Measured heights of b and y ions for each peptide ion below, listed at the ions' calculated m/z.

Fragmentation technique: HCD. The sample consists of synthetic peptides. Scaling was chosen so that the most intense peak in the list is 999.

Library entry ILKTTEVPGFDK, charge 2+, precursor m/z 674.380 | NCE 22
(147.113,63)[y1] (227.175,125)[b2] (262.140,40)[y2] (355.270,98)[b3] (456.318,138)[b4]
(557.366,38)[b5] (561.295,999)[y10(2+)] (563.282,378)[y5] (617.838,158)[y11(2+)] (662.351,124)[y6]
(686.408,87)[b6] (785.477,222)[b7] (791.393,70)[y7] (892.441,188)[y8] (993.489,469)[y9]
(1086.619,17)[b10] (1121.584,177)[y10] (1201.646,34)[b11]

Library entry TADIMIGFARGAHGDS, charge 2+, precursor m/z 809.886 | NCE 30
(106.050,9)[y1] (173.092,140)[b2] (288.119,898)[b3] (401.203,415)[b4] (415.157,186)[y4]
(487.726,28)[y10(2+)] (532.244,312)[b5] (543.216,47)[y6] (544.268,95)[y11(2+)] (609.788,127)[y12(2+)]
(645.328,57)[b6] (666.330,145)[y13(2+)] (671.340,139)[b13(2+)] (699.317,65)[y7] (699.851,45)[b14(2+)]
(702.349,14)[b7] (723.843,128)[y14(2+)] (757.364,112)[b15(2+)] (759.362,35)[y15(2+)] (770.354,128)[y8]
(917.422,151)[y9] (974.444,999)[y10] (1076.556,46)[b10] (1087.528,550)[y11] (1204.614,148)[b12]
(1218.568,441)[y12] (1331.652,37)[y13] (1446.679,59)[y14]

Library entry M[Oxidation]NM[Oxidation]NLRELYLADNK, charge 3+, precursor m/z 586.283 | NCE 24
(147.113,111)[y1] (261.156,957)[y2] (262.086,206)[b2] (280.656,173)[y5(2+)] (362.187,65)[y6(2+)]
(376.183,52)[y3] (396.678,54)[b6(2+)] (409.121,46)[b3] (447.220,480)[y4] (461.199,383)[b7(2+)]
(517.742,689)[b8(2+)] (560.304,729)[y5] (561.301,534)[y9(2+)] (599.273,559)[b9(2+)] (617.843,203)[y10(2+)]
(636.248,54)[b5] (655.815,285)[b10(2+)] (674.865,395)[y11(2+)] (691.334,67)[b11(2+)] (723.367,999)[y6]
(748.382,571)[y12(2+)] (805.404,506)[y13(2+)] (836.451,70)[y7] (921.392,51)[b7] (965.494,69)[y8]
(1034.476,157)[b8] (1197.539,44)[b9]

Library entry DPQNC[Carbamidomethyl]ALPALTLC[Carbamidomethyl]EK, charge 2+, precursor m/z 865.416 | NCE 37
(147.113,65)[y1] (213.087,126)[b2] (276.155,109)[y2] (341.146,143)[b3] (436.186,568)[y3]
(455.188,199)[b4] (466.250,12)[y8(2+)] (549.270,329)[y4] (615.219,83)[b5] (638.325,48)[y11(2+)]
(650.318,344)[y5] (686.256,92)[b6] (763.402,179)[y6] (799.340,72)[b7] (834.439,87)[y7]
(931.492,999)[y8] (967.430,8)[b9] (1044.576,138)[y9] (1115.613,97)[y10] (1275.644,59)[y11]
(1389.687,45)[y12]